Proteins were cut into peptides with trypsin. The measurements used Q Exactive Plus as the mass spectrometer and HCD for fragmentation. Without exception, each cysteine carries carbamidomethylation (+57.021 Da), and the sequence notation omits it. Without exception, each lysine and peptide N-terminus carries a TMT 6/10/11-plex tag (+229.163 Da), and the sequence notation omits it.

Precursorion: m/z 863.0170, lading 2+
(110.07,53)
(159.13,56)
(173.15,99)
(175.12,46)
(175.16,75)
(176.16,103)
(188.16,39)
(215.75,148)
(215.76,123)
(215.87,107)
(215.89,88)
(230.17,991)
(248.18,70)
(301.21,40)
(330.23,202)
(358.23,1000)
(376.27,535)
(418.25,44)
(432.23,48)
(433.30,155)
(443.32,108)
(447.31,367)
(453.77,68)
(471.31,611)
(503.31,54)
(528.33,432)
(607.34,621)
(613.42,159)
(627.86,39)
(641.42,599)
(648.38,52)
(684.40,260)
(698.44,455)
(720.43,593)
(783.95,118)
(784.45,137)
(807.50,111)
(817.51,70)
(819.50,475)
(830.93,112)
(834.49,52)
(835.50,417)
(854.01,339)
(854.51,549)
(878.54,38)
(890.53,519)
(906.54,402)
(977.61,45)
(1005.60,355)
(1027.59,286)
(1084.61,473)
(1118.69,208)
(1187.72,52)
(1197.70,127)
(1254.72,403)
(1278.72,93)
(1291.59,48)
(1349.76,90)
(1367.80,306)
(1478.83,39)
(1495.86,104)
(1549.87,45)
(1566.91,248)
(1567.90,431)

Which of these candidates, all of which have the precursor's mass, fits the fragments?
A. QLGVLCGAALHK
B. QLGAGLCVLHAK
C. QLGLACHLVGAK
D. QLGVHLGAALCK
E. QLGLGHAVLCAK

Answer: E
Matched b and y ions: 10 for A, 12 for B, 14 for C, 13 for D and 27 for E.

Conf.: near certain
Annotation:
mz,ion
110.07,imm H
230.17,cleaved tag
330.23,a(1)
358.23,b(1)
376.27,y(1)
418.25,b(6)^2
443.32,a(2)
447.31,y(2)
453.77,b(7)^2
471.31,b(2)
503.31,b(8)^2
528.33,b(3)
607.34,y(3)
613.42,a(4)
627.86,y(10)^2
641.42,b(4)
684.40,y(11)^2
698.44,b(5)
720.43,y(4)
807.50,a(6)
819.50,y(5)
835.50,b(6)
854.01,precursor-H2O^2
854.51,precursor-NH3^2
878.54,a(7)
890.53,y(6)
906.54,b(7)
977.61,a(8)
1005.60,b(8)
1027.59,y(7)
1084.61,y(8)
1118.69,b(9)
1197.70,y(9)
1254.72,y(10)
1278.72,b(10)
1349.76,b(11)
1367.80,y(11)